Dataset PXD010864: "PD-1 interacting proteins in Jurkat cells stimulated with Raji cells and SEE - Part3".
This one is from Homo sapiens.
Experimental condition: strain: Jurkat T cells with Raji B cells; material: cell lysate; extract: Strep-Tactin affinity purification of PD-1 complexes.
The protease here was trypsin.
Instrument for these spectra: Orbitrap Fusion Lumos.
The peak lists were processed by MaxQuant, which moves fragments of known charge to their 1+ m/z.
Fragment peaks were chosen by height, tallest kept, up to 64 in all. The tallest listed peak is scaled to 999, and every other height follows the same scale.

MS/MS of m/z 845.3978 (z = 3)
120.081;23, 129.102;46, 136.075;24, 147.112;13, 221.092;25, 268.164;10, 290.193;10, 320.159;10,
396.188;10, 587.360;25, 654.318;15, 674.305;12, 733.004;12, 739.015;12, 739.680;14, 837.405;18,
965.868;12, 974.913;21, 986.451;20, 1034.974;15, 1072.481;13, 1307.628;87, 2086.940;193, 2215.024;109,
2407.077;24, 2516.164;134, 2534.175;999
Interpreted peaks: {"y1-H2O": 129.102, "Imm-Y": 136.075, "y1": 147.112, "b2": 221.092, "b3": 320.159, "y5": 587.360, "y20(3+)": 739.015, "y18(2+)": 986.451, "y19-H2O(2+)": 1034.974, "b20(2+)": 1072.481, "y19": 2086.940, "y20": 2215.024, "precursor": 2534.175}
Top hit: GYVKDVDDGLQAAEEVGYPVMIK with a calcium ion in place of two protons (+37.947 Da); the site is not settled
Assignment confidence: tentative, 40%
Other candidates: n/a